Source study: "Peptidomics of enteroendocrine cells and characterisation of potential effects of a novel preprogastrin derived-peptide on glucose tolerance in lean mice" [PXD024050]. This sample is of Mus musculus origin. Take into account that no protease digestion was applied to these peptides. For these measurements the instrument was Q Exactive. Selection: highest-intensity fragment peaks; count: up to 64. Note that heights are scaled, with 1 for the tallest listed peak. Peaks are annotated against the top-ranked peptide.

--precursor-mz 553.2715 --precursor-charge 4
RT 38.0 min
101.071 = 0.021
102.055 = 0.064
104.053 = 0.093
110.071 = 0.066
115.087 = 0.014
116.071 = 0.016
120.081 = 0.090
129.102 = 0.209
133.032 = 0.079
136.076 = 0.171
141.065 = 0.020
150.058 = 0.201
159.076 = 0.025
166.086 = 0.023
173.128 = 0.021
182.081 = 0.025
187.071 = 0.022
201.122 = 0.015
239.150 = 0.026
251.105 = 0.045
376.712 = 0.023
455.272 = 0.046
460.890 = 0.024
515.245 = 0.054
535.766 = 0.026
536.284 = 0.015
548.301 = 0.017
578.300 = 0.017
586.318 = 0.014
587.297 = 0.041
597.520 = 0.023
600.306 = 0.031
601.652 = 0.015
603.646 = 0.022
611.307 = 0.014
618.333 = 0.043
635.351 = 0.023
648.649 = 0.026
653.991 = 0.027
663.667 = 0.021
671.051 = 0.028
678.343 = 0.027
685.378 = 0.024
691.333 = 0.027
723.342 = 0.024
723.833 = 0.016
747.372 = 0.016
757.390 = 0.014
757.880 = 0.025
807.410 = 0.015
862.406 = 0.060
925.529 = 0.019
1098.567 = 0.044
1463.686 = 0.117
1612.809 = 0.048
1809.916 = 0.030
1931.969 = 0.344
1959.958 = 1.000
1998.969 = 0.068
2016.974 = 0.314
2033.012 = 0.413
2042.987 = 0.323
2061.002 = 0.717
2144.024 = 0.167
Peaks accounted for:
| m/z | ion |
|---|---|
| 150.058 | y(1) +M |
| 251.105 | y(2) +T |
| 1463.686 | y(13) |
| 455.272 | b(4) |
| 618.333 | b(5) +Y |
| 747.372 | b(6) +E |
| 862.406 | b(7) +D |
| 587.297 | b(15)^3 |
| 1959.958 | b(17) +AE |
| 653.991 | b(17)^3 |
| 2061.002 | b(18) +T |
| 723.342 | y(13)-H2O^2 |
| 723.833 | y(13)-NH3^2 |
| 239.150 | b(2)-NH3 |
| 120.081 | b(2)-NH3^2 |
| 807.410 | b(14)-NH3^2 |
| 2042.987 | b(18)-H2O |
| 1931.969 | a(17) |
| 2033.012 | a(18) |
| 101.071 | Q immonium |
| 102.055 | E immonium |
| 104.053 | M immonium |
| 136.076 | Y immonium |
Best hit: VRAQYEDIANRSRAEAETM, probability 90%
Modifications: none
Chemical formula: C90H148N30O33S
Monoisotopic mass: 2209.0546 Da
Precursor error: +1.0 ppm
Intensity explained: 69%
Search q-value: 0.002
Source protein: Keratin, type II cytoskeletal 8 (Krt8, P11679)
Position in protein: 269-287
Observed mass: 2209.057 Da